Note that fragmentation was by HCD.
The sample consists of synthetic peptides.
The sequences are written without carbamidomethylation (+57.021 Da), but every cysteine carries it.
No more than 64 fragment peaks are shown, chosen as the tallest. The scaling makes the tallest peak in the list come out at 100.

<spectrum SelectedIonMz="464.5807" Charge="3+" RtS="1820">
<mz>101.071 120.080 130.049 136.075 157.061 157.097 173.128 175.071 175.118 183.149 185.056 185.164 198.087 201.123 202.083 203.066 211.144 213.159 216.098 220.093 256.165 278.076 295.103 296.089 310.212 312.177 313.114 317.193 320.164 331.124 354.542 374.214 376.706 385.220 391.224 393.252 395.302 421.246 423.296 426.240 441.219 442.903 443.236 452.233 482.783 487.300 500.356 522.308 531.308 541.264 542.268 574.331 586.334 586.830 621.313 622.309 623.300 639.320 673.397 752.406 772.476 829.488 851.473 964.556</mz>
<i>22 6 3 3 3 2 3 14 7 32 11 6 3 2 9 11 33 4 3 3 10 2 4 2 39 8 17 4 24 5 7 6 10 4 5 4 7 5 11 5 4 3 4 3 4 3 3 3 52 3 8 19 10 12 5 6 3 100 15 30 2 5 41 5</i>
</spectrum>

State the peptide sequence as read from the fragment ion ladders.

Precursor record: m/z 464.5807 | charge 3+ | neutral mass 1390.720 Da.

y-ion ladder, read starting at the C-terminus, from H2O plus a proton (19.018):
y1 175.118: +156.100 = R
y2 312.177: +137.059 = H
y3 441.219: +129.042 = E
y4 542.268: +101.049 = T
y5 639.320: +97.052 = P
y6 752.406: +113.086 = L/I
y7 851.473: +99.067 = V
y8 964.556: +113.083 = L/I
Remaining mass between the last y ion and MH+: 427.17 = an unread stretch

b series | from N-terminus | start H+ (1.007):
b2 203.066: +202.059 = a gap that could be A + M, or D + S
b3 331.124: +128.058 = Q
b5 541.264: +210.140 = a gap that could be L/I + P

b 331.124 plus y 964.556 differs from the neutral mass plus two protons by 97.05 = P

So far the sequence reads <gap 202.059>QPLVLPTEHR, with masses in place of the unread parts. Any L could be I.

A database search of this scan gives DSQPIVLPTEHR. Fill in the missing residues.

202.059 Da is DS, whose residues add up to 202.059.
Its calculated mass is 1390.720 Da, and the precursor gives 1390.720.

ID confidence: near certain, 99%
Fragment assignments:
y1: 175.12
y2: 312.18
y3: 441.22
y4: 542.27
y5: 639.32
y5²⁺: 320.16
y6: 752.41
y6²⁺: 376.71
y7: 851.47
y7²⁺: 426.24
y8: 964.56
y8²⁺: 482.78
y9²⁺: 531.31
y9³⁺: 354.54
b2: 203.07
b3: 331.12
b5: 541.26
y5-H2O: 621.31
y9-H2O²⁺: 522.31
y10-H2O²⁺: 586.33
y10-NH3²⁺: 586.83
b2-H2O: 185.06
b3-H2O: 313.11
b6-NH3: 623.30
a2: 175.07
internal-PI-CO: 183.15
internal-IV-CO: 185.16
internal-SQ-H2O: 198.09
internal-PI: 211.14
internal-IV: 213.16
internal-SQ: 216.10
internal-PIV: 310.21
internal-PIVL: 423.30
imm Q: 101.07